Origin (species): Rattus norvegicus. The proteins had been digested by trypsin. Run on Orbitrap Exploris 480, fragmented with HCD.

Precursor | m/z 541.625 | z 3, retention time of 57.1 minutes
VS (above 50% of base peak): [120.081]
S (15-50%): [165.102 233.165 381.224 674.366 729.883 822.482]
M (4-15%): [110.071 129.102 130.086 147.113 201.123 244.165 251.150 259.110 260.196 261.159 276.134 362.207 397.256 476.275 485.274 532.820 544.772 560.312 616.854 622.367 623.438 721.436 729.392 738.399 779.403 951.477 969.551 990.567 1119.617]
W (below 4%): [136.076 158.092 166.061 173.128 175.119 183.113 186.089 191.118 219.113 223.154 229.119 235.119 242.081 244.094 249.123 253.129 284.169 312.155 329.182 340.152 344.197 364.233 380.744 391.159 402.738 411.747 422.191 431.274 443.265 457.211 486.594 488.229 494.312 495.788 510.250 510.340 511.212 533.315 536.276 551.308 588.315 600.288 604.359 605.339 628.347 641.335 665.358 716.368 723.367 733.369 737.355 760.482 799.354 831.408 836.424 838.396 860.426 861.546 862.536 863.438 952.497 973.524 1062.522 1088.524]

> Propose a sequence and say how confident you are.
{"FQDIEETHLIHIK": 0.99}

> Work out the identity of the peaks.
110.071 → imm(H)
120.081 → imm(F)
129.102 → y1-H2O
130.086 → y1-NH3
147.113 → y1
201.123 → internal-DI-CO
223.154 → internal-HL-CO
229.119 → internal-DI
244.094 → internal-QD
251.150 → internal-HL
259.110 → b2-NH3
260.196 → y2
276.134 → b2
364.233 → internal-HLI
380.744 → y6++
391.159 → b3
397.256 → y3
431.274 → y7++
495.788 → y8++
510.340 → y4
551.308 → y9-H2O++
560.312 → y9++
616.854 → y10++
665.358 → y11-H2O++
674.366 → y11++
729.392 → y12-H2O++
738.399 → y12++
760.482 → y6
990.567 → y8
1119.617 → y9
Apparently also in the isolation window: LFTVQIPHK, charge 2, m/z 541.82; its peaks: b2 261.159, b3 362.207, y3 381.224, y4 494.312, y5 622.367, y6 721.436, y7 822.482, y8 969.551